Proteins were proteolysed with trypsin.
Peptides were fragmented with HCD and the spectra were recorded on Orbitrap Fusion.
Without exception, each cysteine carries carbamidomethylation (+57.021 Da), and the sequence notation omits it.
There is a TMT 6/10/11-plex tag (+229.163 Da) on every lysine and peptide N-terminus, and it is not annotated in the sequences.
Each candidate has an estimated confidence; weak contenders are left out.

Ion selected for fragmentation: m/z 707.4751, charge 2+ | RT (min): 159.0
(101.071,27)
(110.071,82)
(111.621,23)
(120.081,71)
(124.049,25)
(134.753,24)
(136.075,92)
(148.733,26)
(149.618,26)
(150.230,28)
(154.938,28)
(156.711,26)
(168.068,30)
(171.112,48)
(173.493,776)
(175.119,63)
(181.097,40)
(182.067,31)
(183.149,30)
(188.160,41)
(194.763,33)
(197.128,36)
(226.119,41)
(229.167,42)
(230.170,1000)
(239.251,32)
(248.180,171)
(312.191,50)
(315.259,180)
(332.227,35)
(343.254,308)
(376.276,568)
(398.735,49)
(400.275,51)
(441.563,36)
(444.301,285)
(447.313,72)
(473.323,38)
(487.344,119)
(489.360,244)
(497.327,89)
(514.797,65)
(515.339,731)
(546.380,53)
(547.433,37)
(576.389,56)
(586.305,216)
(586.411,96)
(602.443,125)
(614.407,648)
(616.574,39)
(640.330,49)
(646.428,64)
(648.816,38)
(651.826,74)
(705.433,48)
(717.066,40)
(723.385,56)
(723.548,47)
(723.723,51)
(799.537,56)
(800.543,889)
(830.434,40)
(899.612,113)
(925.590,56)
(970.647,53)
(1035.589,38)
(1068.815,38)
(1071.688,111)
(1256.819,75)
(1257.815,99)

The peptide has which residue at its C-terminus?
Lysine, written K.

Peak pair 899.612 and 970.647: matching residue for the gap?
Observed 71.035, residue mass 71.037, matched to alanine (A).

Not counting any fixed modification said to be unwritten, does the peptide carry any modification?
No.

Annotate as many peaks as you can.
y1 +K 376.28; y2 +L 489.36; y3 +L 602.44; y5 +PT 800.54; y6 +V 899.61; y7 +A 970.65; y8 +T 1071.69; b1 +L 343.25; b2 +T 444.30; b3 +A 515.34; b4 +V 614.41; b7 +PTL 925.59; b3-H2O 497.33; a1 315.26; a3 487.34; a4 586.41; AV internal 171.11; VP internal 197.13; PTL internal 312.19; whole tag 230.17

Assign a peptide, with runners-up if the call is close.
LTAVPTLLK [99%]

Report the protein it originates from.
Thioredoxin domain-containing protein 17 (A0A8D1ET61), residues 243 to 251 (other genes whose proteins hold it: 3).

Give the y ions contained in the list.
y1, y2, y3, y5, y6, y7 and y8.

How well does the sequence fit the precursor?
The calculated m/z is 707.4759, so the error is -1.1 ppm.